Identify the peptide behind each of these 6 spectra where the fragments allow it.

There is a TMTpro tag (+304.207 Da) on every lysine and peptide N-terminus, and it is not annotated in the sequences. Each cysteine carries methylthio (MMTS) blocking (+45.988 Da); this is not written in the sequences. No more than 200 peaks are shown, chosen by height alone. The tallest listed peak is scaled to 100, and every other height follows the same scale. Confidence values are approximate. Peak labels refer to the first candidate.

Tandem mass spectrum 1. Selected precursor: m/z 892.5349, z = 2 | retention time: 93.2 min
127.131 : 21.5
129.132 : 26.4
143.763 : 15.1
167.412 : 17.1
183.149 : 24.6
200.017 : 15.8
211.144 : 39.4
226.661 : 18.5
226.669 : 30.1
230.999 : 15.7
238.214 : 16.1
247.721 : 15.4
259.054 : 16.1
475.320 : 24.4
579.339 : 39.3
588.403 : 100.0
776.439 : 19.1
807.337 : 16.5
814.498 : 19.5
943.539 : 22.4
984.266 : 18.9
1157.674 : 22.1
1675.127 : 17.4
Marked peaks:
b3 588.403
reporter ion 129.132
b2 475.320
b6 943.539
b8 1157.674
reporter ion 127.131
b5 814.498
First choice: GLLPEELTPLILAT
Probability: 90%
Modifications: only the fixed ones
Molecular formula: C77[13C]7H143N15[15N]2O24
Precursor error: -6.4 ppm

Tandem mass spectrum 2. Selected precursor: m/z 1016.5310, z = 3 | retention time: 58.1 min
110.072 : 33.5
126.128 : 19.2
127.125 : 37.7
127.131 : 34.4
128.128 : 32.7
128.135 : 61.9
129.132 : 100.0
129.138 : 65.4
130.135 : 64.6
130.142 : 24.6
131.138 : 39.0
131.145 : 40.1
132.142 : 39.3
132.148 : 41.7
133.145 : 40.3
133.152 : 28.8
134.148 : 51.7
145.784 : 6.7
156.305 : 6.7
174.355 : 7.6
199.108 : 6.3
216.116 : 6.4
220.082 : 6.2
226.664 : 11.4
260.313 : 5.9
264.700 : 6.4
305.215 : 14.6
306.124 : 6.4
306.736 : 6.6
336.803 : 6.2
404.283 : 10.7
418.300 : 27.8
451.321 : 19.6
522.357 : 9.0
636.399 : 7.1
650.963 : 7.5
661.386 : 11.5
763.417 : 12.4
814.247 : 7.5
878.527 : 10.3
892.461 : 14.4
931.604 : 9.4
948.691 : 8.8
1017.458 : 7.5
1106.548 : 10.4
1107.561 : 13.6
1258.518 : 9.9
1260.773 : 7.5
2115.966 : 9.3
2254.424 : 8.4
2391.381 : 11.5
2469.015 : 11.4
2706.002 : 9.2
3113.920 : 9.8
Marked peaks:
reporter ion 129.132
reporter ion 129.138
reporter ion 130.135
reporter ion 128.135
reporter ion 134.148
reporter ion 132.148
reporter ion 133.145
reporter ion 131.145
reporter ion 132.142
reporter ion 131.138
reporter ion 127.125
reporter ion 127.131
imm(H) 110.072
reporter ion 128.128
reporter ion 133.152
b1 418.300
reporter ion 130.142
y1 451.321
reporter ion 126.128
intact tag 305.215
b5 892.461
b4 763.417
b7 1106.548
y5 878.527
y2 522.357
y3 636.399
First choice: LESEEVDLNAGLHGNWTLENAK
Probability: 90%
Modifications: only the fixed ones
Molecular formula: C121[13C]14H213N31[15N]4O44
Precursor error: -4.8 ppm

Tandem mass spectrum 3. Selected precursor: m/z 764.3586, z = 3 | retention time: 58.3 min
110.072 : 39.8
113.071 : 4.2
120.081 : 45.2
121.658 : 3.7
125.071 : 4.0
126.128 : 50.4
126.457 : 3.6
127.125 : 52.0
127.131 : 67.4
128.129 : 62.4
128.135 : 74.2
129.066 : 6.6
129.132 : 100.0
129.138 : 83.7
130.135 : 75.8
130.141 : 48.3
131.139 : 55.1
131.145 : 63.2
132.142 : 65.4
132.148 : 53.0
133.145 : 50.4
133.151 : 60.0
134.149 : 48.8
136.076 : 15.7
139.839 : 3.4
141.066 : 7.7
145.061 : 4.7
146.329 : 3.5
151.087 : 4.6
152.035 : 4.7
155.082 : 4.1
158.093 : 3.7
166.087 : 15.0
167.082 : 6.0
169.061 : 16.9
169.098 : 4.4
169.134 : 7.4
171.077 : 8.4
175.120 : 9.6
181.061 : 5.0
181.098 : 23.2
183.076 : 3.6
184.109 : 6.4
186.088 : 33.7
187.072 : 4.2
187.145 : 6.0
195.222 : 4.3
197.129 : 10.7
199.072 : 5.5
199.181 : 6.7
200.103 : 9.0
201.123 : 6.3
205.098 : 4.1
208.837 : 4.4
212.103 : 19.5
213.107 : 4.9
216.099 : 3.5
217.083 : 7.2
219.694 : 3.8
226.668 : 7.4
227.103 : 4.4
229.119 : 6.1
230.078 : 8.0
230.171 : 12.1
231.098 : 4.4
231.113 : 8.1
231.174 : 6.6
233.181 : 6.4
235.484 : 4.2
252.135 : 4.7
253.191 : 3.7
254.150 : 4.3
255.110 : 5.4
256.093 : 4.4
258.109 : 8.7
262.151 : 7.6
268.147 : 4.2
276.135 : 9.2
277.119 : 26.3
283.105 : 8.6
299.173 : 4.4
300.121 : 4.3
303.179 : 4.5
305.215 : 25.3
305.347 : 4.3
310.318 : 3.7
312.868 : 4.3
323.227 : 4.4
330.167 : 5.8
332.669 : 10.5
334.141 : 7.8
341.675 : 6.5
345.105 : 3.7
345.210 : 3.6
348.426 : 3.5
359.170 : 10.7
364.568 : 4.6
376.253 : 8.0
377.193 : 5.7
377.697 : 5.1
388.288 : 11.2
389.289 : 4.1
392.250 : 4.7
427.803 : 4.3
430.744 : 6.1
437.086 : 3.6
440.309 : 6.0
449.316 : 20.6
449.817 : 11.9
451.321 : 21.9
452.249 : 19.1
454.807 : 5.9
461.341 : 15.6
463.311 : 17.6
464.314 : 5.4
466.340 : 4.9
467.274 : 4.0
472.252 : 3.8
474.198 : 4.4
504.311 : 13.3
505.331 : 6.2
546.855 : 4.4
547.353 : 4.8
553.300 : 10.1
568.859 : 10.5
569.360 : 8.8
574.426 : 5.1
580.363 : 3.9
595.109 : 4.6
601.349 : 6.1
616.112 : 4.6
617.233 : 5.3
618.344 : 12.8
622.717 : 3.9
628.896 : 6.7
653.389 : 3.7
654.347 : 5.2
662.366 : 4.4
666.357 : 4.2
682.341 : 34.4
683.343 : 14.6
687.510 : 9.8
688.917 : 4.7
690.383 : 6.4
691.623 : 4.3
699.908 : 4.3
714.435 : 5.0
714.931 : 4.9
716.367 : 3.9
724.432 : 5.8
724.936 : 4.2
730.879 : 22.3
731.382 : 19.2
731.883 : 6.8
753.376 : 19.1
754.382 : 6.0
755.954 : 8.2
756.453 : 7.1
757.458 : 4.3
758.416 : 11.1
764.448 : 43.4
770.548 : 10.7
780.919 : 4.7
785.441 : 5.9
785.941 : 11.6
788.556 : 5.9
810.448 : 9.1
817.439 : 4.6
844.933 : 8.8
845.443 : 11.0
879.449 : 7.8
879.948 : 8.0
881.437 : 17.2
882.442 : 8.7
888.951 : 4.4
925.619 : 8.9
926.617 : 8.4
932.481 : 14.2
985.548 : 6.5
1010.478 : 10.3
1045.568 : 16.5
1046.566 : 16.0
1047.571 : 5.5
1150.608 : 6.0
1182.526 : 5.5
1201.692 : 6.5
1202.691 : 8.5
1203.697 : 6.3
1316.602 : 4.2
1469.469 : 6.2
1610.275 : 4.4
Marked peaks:
reporter ion 129.132
reporter ion 129.138
reporter ion 130.135
reporter ion 128.135
reporter ion 127.131
reporter ion 132.142
reporter ion 131.145
reporter ion 128.129
reporter ion 133.151
reporter ion 131.139
reporter ion 132.148
reporter ion 127.125
reporter ion 126.128
reporter ion 133.145
reporter ion 134.149
reporter ion 130.141
imm(F) 120.081
b3 682.341
y2-NH3 277.119
intact tag 305.215
b1 452.249
b4 753.376
b5 881.437
y1 166.087
b3 iso1 683.343
b3-CH4SO 618.344
b6 1010.478
b2 553.300
y2-H2O 276.135
b5 iso1 882.442
y3-NH3 334.141
b4 iso1 754.382
int(SEL) 330.167
b8 1182.526
a3 654.347
b5-CH4SO 817.439
int(IGQ) 299.173
First choice: M[+15.9949]TEAQEDGQSTSELIGQF
Probability: 90%
Modifications: oxidation on M1
Molecular formula: C89[13C]7H152N22[15N]2O38S
Precursor error: -2.4 ppm

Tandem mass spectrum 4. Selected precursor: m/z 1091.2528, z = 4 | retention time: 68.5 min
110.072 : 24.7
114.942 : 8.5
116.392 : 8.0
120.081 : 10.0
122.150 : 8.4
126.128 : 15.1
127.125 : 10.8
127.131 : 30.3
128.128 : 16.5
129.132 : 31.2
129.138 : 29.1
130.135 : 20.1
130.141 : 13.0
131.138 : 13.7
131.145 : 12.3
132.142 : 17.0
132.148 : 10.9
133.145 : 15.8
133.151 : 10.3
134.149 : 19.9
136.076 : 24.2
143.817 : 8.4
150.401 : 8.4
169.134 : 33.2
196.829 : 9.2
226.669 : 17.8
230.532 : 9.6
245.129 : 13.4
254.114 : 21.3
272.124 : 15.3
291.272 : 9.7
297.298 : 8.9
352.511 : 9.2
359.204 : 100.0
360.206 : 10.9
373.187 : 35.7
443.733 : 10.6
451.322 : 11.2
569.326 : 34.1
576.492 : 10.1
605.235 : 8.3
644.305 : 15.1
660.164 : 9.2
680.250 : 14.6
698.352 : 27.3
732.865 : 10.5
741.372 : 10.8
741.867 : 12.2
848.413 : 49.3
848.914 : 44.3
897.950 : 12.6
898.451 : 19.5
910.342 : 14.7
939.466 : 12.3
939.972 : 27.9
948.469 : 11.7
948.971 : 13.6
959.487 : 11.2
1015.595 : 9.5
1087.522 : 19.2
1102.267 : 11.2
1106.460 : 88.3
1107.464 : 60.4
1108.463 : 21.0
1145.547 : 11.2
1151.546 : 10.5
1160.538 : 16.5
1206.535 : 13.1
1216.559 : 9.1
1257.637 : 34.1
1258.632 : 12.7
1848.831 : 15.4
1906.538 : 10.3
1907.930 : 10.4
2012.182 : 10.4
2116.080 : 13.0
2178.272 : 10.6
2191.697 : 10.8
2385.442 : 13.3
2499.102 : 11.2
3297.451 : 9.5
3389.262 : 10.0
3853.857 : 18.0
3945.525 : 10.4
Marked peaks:
y3 359.204
y10 1106.460
y10 iso1 1107.464
b12^2 848.413
b12^2 iso1 848.914
int(PFQ) 373.187
b8 1257.637
b2 569.326
reporter ion 129.132
reporter ion 127.131
reporter ion 129.138
imm(H) 110.072
imm(Y) 136.076
int(PSS-H2O) 254.114
y10 iso2 1108.463
reporter ion 130.135
reporter ion 134.149
b13^2 iso1 898.451
b6 1087.522
reporter ion 132.142
reporter ion 128.128
reporter ion 133.145
y17 1848.831
int(PSS) 272.124
int(PSSPFQ) 644.305
reporter ion 126.128
y8 910.342
y6 680.250
reporter ion 131.138
b14^2 iso1 948.971
y2-NH3 245.129
reporter ion 130.141
b8 iso1 1258.632
b13^2 897.950
reporter ion 131.145
b14-H2O^2 939.466
b14^2 948.469
reporter ion 132.148
y3 iso1 360.206
reporter ion 127.125
b10^2 741.372
reporter ion 133.151
imm(F) 120.081
First choice: YTPYEEGLHSVDVTYDGSPVPSSPFQVPVTEGCDPSR
Probability: 90%
Modifications: only the fixed ones
Molecular formula: C186[13C]7H286N44[15N]2O65S2
Precursor error: -6.5 ppm

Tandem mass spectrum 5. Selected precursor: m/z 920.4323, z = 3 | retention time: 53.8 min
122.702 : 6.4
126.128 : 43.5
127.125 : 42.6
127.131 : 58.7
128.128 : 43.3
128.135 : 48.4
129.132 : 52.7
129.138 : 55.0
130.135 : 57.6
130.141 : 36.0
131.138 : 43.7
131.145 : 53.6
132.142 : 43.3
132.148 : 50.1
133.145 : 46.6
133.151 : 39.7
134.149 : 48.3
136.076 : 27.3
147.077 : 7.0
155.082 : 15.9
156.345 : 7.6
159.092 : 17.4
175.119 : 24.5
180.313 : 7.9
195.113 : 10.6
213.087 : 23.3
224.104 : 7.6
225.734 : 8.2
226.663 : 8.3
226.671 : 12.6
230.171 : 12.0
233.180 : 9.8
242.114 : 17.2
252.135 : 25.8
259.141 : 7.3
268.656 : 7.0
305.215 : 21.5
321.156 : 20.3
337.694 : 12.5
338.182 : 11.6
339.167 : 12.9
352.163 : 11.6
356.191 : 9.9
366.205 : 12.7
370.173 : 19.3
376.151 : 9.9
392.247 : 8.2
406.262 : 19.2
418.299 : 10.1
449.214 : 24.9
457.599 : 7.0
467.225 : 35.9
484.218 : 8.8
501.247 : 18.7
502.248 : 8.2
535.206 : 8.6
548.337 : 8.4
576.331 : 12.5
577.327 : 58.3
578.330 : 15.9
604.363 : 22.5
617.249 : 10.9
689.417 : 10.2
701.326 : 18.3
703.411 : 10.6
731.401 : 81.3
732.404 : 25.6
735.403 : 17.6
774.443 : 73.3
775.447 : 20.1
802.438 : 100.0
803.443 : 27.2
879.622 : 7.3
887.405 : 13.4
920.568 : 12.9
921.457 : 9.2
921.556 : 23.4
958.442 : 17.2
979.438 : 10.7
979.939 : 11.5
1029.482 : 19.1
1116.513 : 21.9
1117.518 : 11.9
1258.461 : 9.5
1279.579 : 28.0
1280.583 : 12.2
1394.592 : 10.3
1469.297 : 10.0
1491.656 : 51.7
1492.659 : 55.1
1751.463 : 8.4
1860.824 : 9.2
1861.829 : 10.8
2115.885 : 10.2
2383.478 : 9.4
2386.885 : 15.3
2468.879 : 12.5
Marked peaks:
b7 802.438
b6 731.401
a7 774.443
reporter ion 127.131
b4 577.327
reporter ion 130.135
y12 iso1 1492.659
reporter ion 129.138
reporter ion 131.145
reporter ion 129.132
y12 1491.656
reporter ion 132.148
reporter ion 128.135
reporter ion 134.149
reporter ion 133.145
reporter ion 131.138
reporter ion 126.128
reporter ion 128.128
reporter ion 132.142
reporter ion 127.125
reporter ion 133.151
reporter ion 130.141
int(PPGSQ) 467.225
y10 1279.579
imm(Y) 136.076
b7 iso1 803.443
int(PPG) 252.135
b6 iso1 732.404
y1 175.119
int(PD) 213.087
y9 1116.513
intact tag 305.215
y2-NH3 321.156
a7 iso1 775.447
int(PGSQ) 370.173
b1 406.262
y8 1029.482
y3 501.247
y5 701.326
imm(W) 159.092
int(PGS) 242.114
y7 958.442
int(GP) 155.082
b4 iso1 578.330
y6 887.405
int(PPGS) 339.167
y10 iso1 1280.583
y9 iso1 1117.518
y2 338.182
y17^2 iso1 979.939
y16 iso1 1861.829
y17^2 979.438
int(PP) 195.113
a6 703.411
y11 1394.592
int(PDY) 376.151
y16 1860.824
y3-NH3 484.218
y3 iso1 502.248
int(PGS-H2O) 224.104
First choice: TGGGPGAPPGSQPDYSAAWAEYYR
Probability: 99%
Modifications: only the fixed ones
Molecular formula: C118[13C]7H176N30[15N]2O39
Precursor error: -7.1 ppm

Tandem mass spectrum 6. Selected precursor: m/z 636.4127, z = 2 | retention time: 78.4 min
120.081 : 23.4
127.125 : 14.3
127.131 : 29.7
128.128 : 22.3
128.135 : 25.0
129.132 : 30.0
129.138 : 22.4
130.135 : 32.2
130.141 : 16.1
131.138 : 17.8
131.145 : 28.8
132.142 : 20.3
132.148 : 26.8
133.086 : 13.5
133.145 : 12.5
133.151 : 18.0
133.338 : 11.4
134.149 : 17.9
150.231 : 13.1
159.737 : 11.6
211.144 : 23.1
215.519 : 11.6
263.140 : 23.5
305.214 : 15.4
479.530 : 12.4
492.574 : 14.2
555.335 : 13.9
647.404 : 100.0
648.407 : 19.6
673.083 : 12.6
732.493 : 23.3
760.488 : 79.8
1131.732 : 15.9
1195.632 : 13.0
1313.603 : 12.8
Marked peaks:
b4 647.404
b5 760.488
reporter ion 130.135
reporter ion 129.132
reporter ion 127.131
reporter ion 131.145
reporter ion 132.148
reporter ion 128.135
a5 732.493
int(LP) 211.144
reporter ion 129.138
reporter ion 128.128
reporter ion 132.142
b4 iso1 648.407
reporter ion 133.151
reporter ion 134.149
reporter ion 131.138
reporter ion 130.141
intact tag 305.214
reporter ion 127.125
reporter ion 133.145
First choice: TLAGLPLLVA
Probability: 50%
Lower-ranked matches: none of these (confidence 50%)

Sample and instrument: Sample organism: Homo sapiens. Sample conditions: strain: LNCaP; material: nuclear lysate. The proteins underwent trypsin digestion. Acquisition details: instrument Orbitrap Exploris 480, fragmentation HCD.